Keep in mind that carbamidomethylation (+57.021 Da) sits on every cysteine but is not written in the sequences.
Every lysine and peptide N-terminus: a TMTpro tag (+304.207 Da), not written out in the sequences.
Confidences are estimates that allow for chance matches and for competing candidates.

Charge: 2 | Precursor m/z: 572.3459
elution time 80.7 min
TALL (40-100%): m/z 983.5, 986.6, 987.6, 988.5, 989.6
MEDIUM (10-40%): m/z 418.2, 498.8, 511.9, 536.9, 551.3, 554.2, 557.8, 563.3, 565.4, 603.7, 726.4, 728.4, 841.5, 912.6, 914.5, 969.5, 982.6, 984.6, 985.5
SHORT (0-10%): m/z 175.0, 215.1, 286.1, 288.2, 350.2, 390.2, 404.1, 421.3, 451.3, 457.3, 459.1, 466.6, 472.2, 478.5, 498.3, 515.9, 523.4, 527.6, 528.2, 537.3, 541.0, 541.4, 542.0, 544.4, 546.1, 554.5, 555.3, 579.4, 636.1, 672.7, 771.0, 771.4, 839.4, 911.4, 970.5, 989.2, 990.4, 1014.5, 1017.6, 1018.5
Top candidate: LFYLAGR
Chance of being right: 0.99
Next best: -
Modified residues: only the fixed ones
Molecular formula: C49[13C]7H87N11[15N]2O12
Error: -0.0 ppm
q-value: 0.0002
Residues whose order the peaks leave open: none
Fragment assignments: 175.0 y1 | 579.4 y5 | 726.4 y6 | 418.2 b1 | 565.4 b2 | 728.4 b3 | 841.5 b4 | 912.6 b5 | 969.5 b6 | 215.1 y2-NH3 | 286.1 y3-NH3 | 563.3 parent-H2O++ | 970.5 b6 M+1

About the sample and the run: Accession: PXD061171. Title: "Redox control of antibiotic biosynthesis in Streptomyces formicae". The material is from Streptomyces formicae. Recorded for this sample: material: whole-cell biomass; medium: SFM agar; time: 5 days growth. Protease: trypsin. Instrument: Orbitrap Eclipse; fragmentation: CID. Fragment tolerance: 0.5 m/z.